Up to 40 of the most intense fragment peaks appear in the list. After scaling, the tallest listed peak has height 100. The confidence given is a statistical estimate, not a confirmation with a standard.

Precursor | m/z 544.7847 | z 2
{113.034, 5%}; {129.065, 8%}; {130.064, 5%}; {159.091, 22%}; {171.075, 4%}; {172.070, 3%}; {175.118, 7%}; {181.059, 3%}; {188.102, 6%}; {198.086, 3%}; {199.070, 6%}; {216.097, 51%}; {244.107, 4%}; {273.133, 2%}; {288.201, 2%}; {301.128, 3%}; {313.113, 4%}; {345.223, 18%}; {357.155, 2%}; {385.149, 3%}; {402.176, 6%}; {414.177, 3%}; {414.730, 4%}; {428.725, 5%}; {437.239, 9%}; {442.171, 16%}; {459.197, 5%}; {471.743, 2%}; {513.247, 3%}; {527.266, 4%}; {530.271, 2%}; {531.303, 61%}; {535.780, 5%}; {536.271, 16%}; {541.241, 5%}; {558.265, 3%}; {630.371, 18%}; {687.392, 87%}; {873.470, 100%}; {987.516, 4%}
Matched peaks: 159.091 is imm. W | 175.118 is y1 | 188.102 is a2 | 198.086 is b2-H2O | 199.070 is b2-NH3 | 216.097 is b2 | 244.107 is internal WG | 273.133 is internal NW-CO | 288.201 is y2 | 301.128 is internal NW | 345.223 is y3 | 385.149 is b3-NH3 | 402.176 is b3 | 428.725 is y7-NH3++ | 437.239 is y7++ | 442.171 is b4-NH3 | 459.197 is b4 | 530.271 is a5 | 531.303 is y4 | 535.780 is precursor-H2O++ | 536.271 is precursor-NH3++ | 541.241 is b5-NH3 | 558.265 is b5 | 630.371 is y5 | 687.392 is y6 | 873.470 is y7 | 987.516 is y8
Peptide call: TNWGVWGIR (prob. 99%)
Mods: none; Molecular formula: C51H73N15O12; Monoisotopic mass: 1087.5563 Da; Error: -1.3 ppm; Matched intensity: 90%; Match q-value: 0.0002; Residues whose order the peaks leave open: none

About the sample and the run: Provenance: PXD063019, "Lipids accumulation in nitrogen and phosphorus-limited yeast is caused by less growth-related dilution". The study covers Yarrowia lipolytica and Rhodotorula toruloides. Experimental condition: strain: IFO0880; material: cells; method: label-free data-dependent acquisition, Orbitrap Fusion Lumos. Protease used: trypsin. Fragmentation used: HCD.